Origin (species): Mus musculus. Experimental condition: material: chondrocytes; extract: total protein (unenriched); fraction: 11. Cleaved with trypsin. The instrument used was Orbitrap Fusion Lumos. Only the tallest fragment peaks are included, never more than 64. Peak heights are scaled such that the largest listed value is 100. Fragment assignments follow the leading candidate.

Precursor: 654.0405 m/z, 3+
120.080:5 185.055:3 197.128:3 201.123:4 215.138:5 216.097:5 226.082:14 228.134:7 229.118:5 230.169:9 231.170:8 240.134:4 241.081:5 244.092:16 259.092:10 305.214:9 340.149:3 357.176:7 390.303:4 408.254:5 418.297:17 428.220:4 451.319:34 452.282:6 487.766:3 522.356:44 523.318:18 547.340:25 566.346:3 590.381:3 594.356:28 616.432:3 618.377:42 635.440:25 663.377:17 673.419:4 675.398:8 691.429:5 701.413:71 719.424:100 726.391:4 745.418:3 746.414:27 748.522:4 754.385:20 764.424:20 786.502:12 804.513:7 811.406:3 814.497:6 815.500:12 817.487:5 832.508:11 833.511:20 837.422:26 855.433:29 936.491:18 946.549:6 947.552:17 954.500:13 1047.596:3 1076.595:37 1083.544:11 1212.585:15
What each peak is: 120.080 = F immonium | 305.214 = intact tag | 451.319 = y1 | 452.282 = b1 | 522.356 = y2 | 523.318 = b2 | 594.356 = b3 | 635.440 = y3 | 726.391 = a4 | 748.522 = y4 | 754.385 = b4 | 837.422 = b5-H2O | 855.433 = b5 | 936.491 = b6-H2O | 954.500 = b6 | 1083.544 = b7 | 1212.585 = b8
Peptide candidates:
  [TMTpro]-FAAC[Carbamidomethyl]TVEEILAK[TMTpro] (very high)
Modified residues: a TMTpro tag on the N-terminus, carbamidomethylation on C4 and a TMTpro tag on K12
Chemical formula: C76[13C]14H148N16[15N]4O25S
Calculated mass: 1959.0996 Da
Error: +0.0 ppm
Intensity explained: 34%
Backbone bonds with an ion: 11 of 11
Protein match: 182 kDa tankyrase-1-binding protein (Tnks1bp1, P58871)
Location: 156-167